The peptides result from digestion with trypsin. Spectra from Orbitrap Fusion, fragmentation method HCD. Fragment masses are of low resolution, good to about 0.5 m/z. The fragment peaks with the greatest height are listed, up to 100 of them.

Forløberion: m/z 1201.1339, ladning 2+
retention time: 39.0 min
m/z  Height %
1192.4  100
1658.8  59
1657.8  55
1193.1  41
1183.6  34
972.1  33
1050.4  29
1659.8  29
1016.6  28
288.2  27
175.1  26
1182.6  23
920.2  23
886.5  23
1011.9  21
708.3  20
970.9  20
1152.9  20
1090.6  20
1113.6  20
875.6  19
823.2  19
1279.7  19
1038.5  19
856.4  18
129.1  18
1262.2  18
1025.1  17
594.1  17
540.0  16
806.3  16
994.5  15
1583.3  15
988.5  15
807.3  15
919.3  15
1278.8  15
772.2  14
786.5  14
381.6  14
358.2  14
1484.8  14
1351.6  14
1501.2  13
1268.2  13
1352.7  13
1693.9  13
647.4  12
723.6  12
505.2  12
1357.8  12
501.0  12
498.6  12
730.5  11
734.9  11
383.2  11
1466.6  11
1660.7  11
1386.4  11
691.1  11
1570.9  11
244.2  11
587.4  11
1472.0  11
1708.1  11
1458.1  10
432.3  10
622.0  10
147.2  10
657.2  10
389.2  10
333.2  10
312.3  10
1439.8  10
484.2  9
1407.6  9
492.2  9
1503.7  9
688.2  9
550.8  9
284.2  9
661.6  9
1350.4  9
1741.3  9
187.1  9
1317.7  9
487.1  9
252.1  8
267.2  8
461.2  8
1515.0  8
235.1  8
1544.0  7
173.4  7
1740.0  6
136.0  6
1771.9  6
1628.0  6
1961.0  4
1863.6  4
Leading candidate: FTVLISPHVNKDARDQYEIR
Probability correct: 90%
Error: -0.7 ppm; Share of listed intensity explained: 26%; Precursor neutral mass: 2400.253 Da
Interpreted peaks:
y1: 175.1
y2: 288.2
y5: 708.3
y8: 1050.4
y10 2+: 647.4
y11: 1407.6
y16 2+: 970.9
b4: 461.2
b9: 994.5
b12: 1351.6
b15: 1693.9
y6-NH3: 806.3
b10-H2O: 1090.6
a7: 730.5
precursor-H2O 2+: 1192.4
precursor-NH3 2+: 1193.1
Y immonium: 136.0
b12 isotope: 1352.7